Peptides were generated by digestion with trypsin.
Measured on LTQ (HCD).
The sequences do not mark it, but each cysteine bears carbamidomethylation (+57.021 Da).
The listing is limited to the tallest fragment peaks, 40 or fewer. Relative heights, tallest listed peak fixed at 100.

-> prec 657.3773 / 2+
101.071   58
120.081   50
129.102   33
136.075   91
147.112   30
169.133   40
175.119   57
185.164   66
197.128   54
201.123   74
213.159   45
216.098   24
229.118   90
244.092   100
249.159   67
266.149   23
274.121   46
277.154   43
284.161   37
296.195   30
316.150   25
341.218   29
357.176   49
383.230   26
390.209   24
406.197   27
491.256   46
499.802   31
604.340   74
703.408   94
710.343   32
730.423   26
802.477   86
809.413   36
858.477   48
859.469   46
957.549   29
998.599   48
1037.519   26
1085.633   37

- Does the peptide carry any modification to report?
  No reportable modification.

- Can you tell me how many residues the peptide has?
  Number of residues: 13.

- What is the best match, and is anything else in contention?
  VESPVVVITGASR (near certain)

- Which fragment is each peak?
  175.12 (y1), 390.21 (y4), 491.26 (y5), 604.34 (y6), 703.41 (y7), 802.48 (y8), 998.60 (y10), 499.80 (y10^2), 1085.63 (y11), 229.12 (b2), 316.15 (b3), 201.12 (a2), 216.10 (int(GAS)), 266.15 (int(SPV-18)), 284.16 (int(SPV)), 296.20 (int(PVV)), 383.23 (int(SPVV))
Likely interfering peptide: YLEVVVTGYDR, 2+, precursor 657.34. Ions: 277.15 (b2), 406.20 (b3), 710.34 (y6), 809.41 (y7), 1037.52 (y9)